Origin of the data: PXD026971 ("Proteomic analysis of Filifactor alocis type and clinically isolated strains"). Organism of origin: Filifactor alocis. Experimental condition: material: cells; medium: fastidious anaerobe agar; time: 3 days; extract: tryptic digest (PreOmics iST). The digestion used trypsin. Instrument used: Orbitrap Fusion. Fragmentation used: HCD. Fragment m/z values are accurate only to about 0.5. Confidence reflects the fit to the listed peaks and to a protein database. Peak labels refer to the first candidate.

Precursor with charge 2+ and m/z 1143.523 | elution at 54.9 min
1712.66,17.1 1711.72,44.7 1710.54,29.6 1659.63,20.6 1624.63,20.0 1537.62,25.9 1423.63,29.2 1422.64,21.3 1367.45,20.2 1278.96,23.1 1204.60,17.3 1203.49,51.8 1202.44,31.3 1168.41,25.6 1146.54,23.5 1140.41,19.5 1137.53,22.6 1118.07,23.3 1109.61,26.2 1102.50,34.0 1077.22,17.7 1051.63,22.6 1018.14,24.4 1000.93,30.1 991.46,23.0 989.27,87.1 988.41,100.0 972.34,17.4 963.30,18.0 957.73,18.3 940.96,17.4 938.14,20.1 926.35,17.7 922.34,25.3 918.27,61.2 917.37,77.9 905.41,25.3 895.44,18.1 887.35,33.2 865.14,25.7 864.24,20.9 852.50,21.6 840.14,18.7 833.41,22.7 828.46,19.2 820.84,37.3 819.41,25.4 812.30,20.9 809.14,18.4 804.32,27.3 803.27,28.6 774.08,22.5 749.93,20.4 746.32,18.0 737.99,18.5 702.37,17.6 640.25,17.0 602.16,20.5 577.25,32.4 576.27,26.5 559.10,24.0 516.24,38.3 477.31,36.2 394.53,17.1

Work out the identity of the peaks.
| m/z | ion |
|---|---|
| 516.24 | y4 |
| 746.32 | y6 |
| 803.27 | y7 |
| 917.37 | y8 |
| 988.41 | y9 |
| 1202.44 | y11 |
| 1422.64 | y13 |
| 812.30 | y15++ |
| 905.41 | y17++ |
| 477.31 | b4 |
| 576.27 | b5 |
| 864.24 | b8 |
| 1168.41 | b11-NH3 |

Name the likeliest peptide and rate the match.
FSQNVSSNGYTIANGDDQNVR
Certainty: firm, 99%

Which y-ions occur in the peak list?
y4, y6, y7, y8, y9, y11, y13, y15 and y17.

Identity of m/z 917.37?
The identity of the m/z 917.37 peak is y8: the last 8 residues (NGDDQNVR), charge 1+.

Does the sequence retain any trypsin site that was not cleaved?
No.

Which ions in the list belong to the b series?
b4, b5 and b8.